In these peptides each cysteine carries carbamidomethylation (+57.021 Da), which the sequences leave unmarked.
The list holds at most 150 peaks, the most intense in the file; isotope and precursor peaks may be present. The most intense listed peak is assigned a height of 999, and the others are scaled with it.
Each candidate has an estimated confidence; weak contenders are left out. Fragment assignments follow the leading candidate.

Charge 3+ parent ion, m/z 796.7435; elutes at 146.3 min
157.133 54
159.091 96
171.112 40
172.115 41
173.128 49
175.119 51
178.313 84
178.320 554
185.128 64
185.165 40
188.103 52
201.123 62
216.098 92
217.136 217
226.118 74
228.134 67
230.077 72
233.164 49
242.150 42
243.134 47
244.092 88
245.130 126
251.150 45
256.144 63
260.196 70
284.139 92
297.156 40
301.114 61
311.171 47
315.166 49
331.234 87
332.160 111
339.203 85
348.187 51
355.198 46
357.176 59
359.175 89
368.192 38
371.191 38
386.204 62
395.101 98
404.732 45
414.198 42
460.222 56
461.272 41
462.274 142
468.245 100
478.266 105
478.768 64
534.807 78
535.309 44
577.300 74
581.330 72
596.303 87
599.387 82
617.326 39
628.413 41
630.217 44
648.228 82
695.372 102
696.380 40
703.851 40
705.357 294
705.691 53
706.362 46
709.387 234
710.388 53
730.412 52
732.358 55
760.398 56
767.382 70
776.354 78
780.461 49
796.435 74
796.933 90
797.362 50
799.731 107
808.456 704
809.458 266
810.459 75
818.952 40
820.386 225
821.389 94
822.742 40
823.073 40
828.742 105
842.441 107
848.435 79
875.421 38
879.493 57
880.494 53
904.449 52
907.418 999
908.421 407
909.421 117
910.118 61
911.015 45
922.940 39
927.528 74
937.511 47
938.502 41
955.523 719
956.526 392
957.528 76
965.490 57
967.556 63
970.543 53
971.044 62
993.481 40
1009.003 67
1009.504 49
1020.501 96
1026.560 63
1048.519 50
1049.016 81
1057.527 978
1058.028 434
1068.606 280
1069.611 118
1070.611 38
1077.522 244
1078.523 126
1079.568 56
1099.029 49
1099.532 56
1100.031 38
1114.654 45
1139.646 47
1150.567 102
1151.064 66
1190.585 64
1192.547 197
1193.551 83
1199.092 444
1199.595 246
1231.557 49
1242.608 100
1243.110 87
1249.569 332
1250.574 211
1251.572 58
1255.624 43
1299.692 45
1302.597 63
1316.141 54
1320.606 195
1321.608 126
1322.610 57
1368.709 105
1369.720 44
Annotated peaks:
ion	m/z
y2	260.196
y3	331.234
y4	462.274
y5	577.300
y6	705.357
y7	820.386
y8	907.418
y9	1020.501
y10	1077.522
y11	1192.547
y12	1249.569
y13	1320.606
y17^2	904.449
b3	339.203
b5	581.330
b6	709.387
b7	808.456
b8	955.523
b9	1068.606
b10	1139.646
b13	1368.709
y12-H2O	1231.557
y13-H2O	1302.597
b8-H2O	937.511
b8-NH3	938.502
a7	780.461
a8	927.528
internal IA-CO	157.133
internal GL	171.112
internal LS-CO	173.128
internal IA	185.128
internal LS	201.123
internal DQ-CO	216.098
internal PQ	226.118
internal QV	228.134
internal GDG	230.077
internal QI	242.150
internal IE	243.134
internal DQ	244.092
internal AGDG	301.114
internal EQV	357.176
internal QIE	371.191
internal PQIE	468.245
internal PQIEQ	596.303
internal PQIEQV	695.372
internal PQIEQV isotope	696.380
y6 isotope	706.362
b6 isotope	710.388
b7 isotope	809.458
b7 2nd isotope	810.459
y7 isotope	821.389
y8 isotope	908.421
y8 2nd isotope	909.421
b8 isotope	956.526
b8 2nd isotope	957.528
b9 isotope	1069.611
b9 2nd isotope	1070.611
y10 isotope	1078.523
y11 isotope	1193.551
y12 isotope	1250.574
y12 2nd isotope	1251.572
y13 isotope	1321.608
y13 2nd isotope	1322.610
b13 isotope	1369.720
Call: LPQIEQVFIAGDGLSDQDMAIK
Chance of being right: 98%
Other contenders: nothing close
PTMs: none; Molecular formula: C105H170N26O35S; Monoisotopic mass: 2387.2043 Da; Bonds covered: 17 of 21

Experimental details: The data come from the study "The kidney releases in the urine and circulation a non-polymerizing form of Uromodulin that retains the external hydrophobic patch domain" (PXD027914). The digest was prepared with trypsin. The fragmentation method was HCD.